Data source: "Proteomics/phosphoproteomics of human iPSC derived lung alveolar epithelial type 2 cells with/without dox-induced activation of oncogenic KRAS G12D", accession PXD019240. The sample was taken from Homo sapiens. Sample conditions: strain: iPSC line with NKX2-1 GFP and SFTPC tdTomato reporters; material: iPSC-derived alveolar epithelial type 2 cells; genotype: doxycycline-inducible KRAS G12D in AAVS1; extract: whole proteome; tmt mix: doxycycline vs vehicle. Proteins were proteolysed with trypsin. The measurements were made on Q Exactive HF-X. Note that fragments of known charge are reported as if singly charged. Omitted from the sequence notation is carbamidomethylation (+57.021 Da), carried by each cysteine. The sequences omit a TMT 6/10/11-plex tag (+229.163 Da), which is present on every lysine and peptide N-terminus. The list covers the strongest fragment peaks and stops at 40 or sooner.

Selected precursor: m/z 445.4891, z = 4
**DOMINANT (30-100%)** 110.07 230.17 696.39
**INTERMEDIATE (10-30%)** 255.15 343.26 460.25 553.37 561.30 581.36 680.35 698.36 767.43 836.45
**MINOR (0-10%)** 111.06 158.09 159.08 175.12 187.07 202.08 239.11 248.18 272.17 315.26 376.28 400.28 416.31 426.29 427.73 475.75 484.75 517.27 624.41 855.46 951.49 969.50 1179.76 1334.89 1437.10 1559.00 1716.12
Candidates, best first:
1. LTHDASNIHTSTPR: 0.99
Modifications: only the fixed ones; Elemental formula: C72[13C]4H124N23[15N]O25; Calculated mass: 1777.9274 Da; Error: -0.1 ppm; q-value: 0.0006; Source protein: WD repeat-containing protein 47 (WDR47, O94967); Residues: 531-544; Observed mass: 1777.927 Da; Order not fixed by the main ion series: T2-H3, S11-T12
Peaks accounted for: [(110.07, "immonium H"), (158.09, "y1-NH3"), (159.08, "AS internal"), (175.12, "y1"), (187.07, "DA internal"), (202.08, "SN internal"), (230.17, "tag ion"), (239.11, "TH internal"), (255.15, "y2-NH3"), (272.17, "y2"), (315.26, "a1"), (343.26, "b1"), (416.31, "a2"), (426.29, "b2-H2O"), (427.73, "b6 2+"), (460.25, "y4"), (475.75, "b7-H2O 2+"), (484.75, "b7 2+"), (553.37, "a3"), (561.30, "y5"), (581.36, "b3"), (680.35, "y6-H2O"), (696.39, "b4"), (698.36, "y6"), (767.43, "b5"), (836.45, "b6-H2O")]